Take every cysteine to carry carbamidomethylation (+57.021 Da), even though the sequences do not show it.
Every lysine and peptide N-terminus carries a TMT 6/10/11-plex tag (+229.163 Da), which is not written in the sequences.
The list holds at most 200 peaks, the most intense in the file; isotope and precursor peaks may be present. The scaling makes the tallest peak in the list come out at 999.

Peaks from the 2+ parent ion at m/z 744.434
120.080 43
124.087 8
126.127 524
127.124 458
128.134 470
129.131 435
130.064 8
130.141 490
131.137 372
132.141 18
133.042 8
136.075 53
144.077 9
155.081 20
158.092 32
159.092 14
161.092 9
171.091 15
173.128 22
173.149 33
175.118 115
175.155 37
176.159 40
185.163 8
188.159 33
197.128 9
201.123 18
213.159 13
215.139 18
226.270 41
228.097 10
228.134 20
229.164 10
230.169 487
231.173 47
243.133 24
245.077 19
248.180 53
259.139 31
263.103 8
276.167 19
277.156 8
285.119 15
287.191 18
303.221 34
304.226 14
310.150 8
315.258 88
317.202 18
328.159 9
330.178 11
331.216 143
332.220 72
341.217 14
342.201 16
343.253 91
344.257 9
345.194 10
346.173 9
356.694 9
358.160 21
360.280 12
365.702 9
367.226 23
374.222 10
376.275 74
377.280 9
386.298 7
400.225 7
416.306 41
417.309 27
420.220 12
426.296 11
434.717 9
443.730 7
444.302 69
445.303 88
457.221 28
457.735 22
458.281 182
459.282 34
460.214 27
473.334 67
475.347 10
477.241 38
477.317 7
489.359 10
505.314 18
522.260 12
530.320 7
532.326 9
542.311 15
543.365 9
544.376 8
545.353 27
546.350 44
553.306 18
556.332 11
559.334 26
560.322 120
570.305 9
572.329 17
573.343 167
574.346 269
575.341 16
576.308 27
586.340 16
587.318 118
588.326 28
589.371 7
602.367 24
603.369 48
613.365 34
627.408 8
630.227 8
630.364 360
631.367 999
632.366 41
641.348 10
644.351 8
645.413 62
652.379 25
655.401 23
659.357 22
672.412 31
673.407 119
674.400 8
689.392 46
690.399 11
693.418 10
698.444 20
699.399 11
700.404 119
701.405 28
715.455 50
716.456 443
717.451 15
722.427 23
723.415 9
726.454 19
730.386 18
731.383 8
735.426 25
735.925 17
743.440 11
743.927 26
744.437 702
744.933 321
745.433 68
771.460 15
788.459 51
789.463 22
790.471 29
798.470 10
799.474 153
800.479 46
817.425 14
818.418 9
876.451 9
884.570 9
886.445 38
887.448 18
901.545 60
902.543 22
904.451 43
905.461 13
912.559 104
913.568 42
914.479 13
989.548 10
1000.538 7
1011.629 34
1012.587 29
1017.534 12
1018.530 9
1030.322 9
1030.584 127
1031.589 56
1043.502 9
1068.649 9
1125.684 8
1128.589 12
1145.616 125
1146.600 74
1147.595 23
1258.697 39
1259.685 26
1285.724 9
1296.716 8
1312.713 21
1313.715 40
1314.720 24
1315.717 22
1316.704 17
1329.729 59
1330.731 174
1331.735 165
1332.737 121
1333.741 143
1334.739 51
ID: IDEIVLVGGSTR - 99%
Elemental formula: C62[13C]4H115N16[15N]O21
Monoisotopic mass: 1486.8558 Da
Explained intensity: 51%
Cleavages seen: 10 of 11
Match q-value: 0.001
Taxon: Homo sapiens
Precursor neutral mass: 1486.853 Da
Specificity: one end was not made by the enzyme
Residues whose order the peaks leave open: G9-S10
Fragment matches: 126.13 is reporter ion | 127.12 is reporter ion | 128.13 is reporter ion | 129.13 is reporter ion | 130.14 is reporter ion | 131.14 is reporter ion | 132.14 is reporter ion isotope | 158.09 is y1-NH3 | 175.12 is y1 | 230.17 is cleaved tag | 231.17 is cleaved tag isotope | 259.14 is y2-NH3 | 276.17 is y2 | 315.26 is a1 | 342.20 is int EIV | 343.25 is b1 | 344.26 is b1 isotope | 346.17 is y3-NH3 | 358.16 is int DEI | 420.22 is y4 | 458.28 is b2 | 459.28 is b2 isotope | 460.21 is y5-NH3 | 477.24 is y5 | 559.33 is a3 | 576.31 is y6 | 587.32 is b3 | 588.33 is b3 isotope | 672.41 is a4 | 689.39 is y7 | 690.40 is y7 isotope | 700.40 is b4 | 701.41 is b4 isotope | 735.43 is precursor-H2O++ | 735.93 is precursor-H2O++ isotope | 744.44 is precursor++ | 744.93 is precursor++ isotope | 745.43 is precursor++ 2nd isotope | 788.46 is y8 | 789.46 is y8 isotope | 799.47 is b5 | 800.48 is b5 isotope | 901.55 is y9 | 902.54 is y9 isotope | 912.56 is b6 | 913.57 is b6 isotope | 1011.63 is b7 | 1030.58 is y10 | 1031.59 is y10 isotope | 1068.65 is b8 | 1128.59 is y11-NH3 | 1145.62 is y11

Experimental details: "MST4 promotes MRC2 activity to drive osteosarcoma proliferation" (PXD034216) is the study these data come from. The biological source of the sample is Homo sapiens. Sample conditions: strain: SaOS-2; material: osteosarcoma cells; tmt mix: MST4 overexpression and empty vector control, three replicates each. The peptides result from digestion with trypsin. The peptide ions were fragmented by HCD; the mass spectrometer was Orbitrap Fusion.